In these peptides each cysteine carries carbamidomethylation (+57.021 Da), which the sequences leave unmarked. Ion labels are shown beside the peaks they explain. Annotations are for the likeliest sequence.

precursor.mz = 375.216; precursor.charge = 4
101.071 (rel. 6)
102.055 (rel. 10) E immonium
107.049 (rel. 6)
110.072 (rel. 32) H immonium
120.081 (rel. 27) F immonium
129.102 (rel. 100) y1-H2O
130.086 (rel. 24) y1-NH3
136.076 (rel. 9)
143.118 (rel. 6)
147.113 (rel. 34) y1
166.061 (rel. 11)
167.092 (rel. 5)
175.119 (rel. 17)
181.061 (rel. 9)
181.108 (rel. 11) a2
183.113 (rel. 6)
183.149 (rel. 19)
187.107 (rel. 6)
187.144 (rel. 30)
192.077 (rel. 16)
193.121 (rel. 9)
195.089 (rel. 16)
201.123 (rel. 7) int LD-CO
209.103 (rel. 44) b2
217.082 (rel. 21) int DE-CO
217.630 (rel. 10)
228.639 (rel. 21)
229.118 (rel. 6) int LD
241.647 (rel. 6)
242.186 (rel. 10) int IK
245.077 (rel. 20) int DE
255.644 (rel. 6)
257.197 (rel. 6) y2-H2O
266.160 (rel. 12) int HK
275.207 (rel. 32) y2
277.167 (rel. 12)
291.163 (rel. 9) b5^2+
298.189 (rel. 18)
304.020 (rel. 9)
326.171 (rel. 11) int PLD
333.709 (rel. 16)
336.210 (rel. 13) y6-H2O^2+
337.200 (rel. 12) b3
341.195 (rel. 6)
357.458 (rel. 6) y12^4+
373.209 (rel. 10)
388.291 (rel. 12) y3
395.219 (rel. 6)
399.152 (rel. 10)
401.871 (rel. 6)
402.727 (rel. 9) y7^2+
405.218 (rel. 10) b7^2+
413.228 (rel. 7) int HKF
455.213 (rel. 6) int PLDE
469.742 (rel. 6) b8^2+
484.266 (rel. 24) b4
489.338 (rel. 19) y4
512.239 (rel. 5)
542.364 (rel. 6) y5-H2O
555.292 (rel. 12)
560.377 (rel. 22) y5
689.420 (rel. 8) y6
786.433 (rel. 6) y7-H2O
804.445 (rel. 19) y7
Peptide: AHKFPLDEATIKK
Est. probability: 0.99
Molecular formula: C69H112N18O19
Calculated monoisotopic mass: 1496.8351 Da
Matched intensity: 65%
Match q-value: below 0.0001
Precursor neutral mass: 1496.835 Da
Residues whose order the peaks leave open: none

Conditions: Biological source: Helicobacter cinaedi CCUG 18818 = ATCC BAA-847. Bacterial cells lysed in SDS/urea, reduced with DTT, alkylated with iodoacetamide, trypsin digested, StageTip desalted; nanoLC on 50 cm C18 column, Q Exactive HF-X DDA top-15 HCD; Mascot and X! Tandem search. Conditions of this sample: strain: ATCC BAA-847. Digestion was done with trypsin.